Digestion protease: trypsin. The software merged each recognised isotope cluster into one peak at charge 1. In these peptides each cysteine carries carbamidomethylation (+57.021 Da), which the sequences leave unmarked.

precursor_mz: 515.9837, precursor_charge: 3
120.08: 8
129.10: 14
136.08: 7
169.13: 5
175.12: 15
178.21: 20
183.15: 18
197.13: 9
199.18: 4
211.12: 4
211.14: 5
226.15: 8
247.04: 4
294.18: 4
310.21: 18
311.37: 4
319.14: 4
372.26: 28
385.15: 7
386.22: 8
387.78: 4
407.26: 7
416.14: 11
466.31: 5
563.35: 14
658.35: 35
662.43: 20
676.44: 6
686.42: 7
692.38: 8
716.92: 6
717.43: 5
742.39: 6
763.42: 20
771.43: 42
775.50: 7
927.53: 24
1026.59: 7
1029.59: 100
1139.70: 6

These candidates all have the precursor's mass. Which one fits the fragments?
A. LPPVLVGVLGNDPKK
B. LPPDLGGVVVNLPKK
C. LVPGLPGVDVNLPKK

Option A, LPPVLVGVLGNDPKK. The b and y ion matches total 12 for A, 3 for B and 3 for C.

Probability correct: 99%
Fragment assignments:
- 129.10: y1-H2O
- 183.15: a2
- 211.14: b2
- 294.18: internal PPV
- 310.21: internal PVL
- 372.26: y3
- 386.22: y7++
- 407.26: b4
- 563.35: internal PPVLVG
- 658.35: y6
- 676.44: b7
- 716.92: y14++
- 771.43: y7
- 775.50: b8
- 927.53: y9
- 1026.59: y10
- 1139.70: y11